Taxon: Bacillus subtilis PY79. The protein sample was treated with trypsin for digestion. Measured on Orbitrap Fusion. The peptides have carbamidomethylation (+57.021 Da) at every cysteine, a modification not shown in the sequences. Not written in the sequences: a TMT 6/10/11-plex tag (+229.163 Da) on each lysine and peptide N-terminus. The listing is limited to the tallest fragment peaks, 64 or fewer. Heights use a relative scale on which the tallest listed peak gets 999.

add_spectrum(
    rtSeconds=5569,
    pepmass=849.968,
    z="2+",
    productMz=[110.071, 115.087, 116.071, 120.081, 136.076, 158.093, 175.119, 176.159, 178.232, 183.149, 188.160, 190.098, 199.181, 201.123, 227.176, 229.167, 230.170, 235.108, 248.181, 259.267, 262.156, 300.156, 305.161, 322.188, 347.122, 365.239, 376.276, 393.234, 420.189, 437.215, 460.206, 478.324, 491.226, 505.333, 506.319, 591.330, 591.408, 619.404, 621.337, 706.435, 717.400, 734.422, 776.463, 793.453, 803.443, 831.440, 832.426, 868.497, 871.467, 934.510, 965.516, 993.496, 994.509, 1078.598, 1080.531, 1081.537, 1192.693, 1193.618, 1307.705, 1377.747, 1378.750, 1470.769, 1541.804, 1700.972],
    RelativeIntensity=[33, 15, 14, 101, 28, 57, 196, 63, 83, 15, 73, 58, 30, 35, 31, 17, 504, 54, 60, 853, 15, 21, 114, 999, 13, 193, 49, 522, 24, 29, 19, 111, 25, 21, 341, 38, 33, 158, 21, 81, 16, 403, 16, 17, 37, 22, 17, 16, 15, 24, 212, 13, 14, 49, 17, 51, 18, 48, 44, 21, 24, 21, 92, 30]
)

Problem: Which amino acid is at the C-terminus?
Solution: R, that is, arginine.

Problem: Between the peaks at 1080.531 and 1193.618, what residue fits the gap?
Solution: Observed difference: 113.087. Matching residue: leucine or isoleucine (L/I). Residue mass: 113.084.

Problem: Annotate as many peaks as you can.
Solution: y1 at 175.119, y2 at 322.188, y3 at 437.215, y5 at 621.337, y6 at 734.422, y9 at 993.496, y10 at 1080.531, y11 at 1193.618, b1 at 393.234, b2 at 506.319, b3 at 619.404, b4 at 706.435, b7 at 965.516, b8 at 1078.598, b11 at 1377.747, y1-NH3 at 158.093, y2-NH3 at 305.161, y3-NH3 at 420.189, y4-NH3 at 491.226, y6-NH3 at 717.400, y7-H2O at 831.440, y7-NH3 at 832.426, a1 at 365.239, a2 at 478.324, a3 at 591.408, int II-CO at 199.181, int IS at 201.123, int II at 227.176, int LAD at 300.156, int SSGN(+0.98) at 347.122, immonium F at 120.081, immonium Y at 136.076, intact tag at 230.170, b11 iso1 at 1378.750

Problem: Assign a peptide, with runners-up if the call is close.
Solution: YIISSGN(+0.98)LLADFR (confidence 99%)

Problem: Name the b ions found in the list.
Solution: b1, b2, b3, b4, b7, b8 and b11.

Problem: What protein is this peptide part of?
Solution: Uncharacterized protein YjqC (yjqC, O34423), residues 132 to 144.

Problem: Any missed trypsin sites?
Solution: No site was missed.

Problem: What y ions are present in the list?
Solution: y1, y2, y3, y5, y6, y9, y10 and y11.